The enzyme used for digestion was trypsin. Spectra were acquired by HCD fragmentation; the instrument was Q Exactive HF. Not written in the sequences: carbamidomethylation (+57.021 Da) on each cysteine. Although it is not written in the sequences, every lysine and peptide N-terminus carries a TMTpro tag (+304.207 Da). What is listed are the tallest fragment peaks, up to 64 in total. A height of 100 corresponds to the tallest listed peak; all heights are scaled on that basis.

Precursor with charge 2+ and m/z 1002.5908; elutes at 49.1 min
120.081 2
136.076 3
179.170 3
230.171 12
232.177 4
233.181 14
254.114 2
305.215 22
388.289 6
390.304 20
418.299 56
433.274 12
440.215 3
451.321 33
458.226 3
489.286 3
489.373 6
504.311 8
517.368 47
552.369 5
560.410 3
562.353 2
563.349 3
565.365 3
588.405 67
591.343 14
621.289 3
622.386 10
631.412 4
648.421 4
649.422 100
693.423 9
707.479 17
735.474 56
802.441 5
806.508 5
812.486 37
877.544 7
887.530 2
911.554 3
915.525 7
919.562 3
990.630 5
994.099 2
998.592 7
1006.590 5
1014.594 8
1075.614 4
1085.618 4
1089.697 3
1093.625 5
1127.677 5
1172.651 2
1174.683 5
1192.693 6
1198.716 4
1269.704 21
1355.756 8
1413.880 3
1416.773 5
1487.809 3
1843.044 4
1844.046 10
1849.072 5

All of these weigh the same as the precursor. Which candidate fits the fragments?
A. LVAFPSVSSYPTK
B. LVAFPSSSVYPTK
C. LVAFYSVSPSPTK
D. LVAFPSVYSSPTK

(B)
Count the b and y ions that match: 16 for A, 20 for B, 11 for C and 14 for D.

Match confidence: very strong
Ion assignments: 649.422 = y3 | 588.405 = b3 | 418.299 = b1 | 735.474 = b4 | 517.368 = b2 | 812.486 = y4 | 451.321 = y1 | 305.215 = cleaved tag | 1269.704 = y9 | 390.304 = a1 | 707.479 = a4 | 1355.756 = b10 | 998.592 = y6 | 1192.693 = b9 | 489.373 = a2 | 1093.625 = b8 | 552.369 = y2 | 1416.773 = y10 | 1174.683 = b9-H2O | 1006.590 = b7 | 1075.614 = b8-H2O | 1085.618 = y7 | 631.412 = y3-H2O | 560.410 = a3 | 911.554 = y5 | 621.289 = internal PSSSVY | 919.562 = b6 | 1487.809 = y11 | 136.076 = immonium Y | 458.226 = internal PSSSV | 120.081 = immonium F | 1172.651 = y8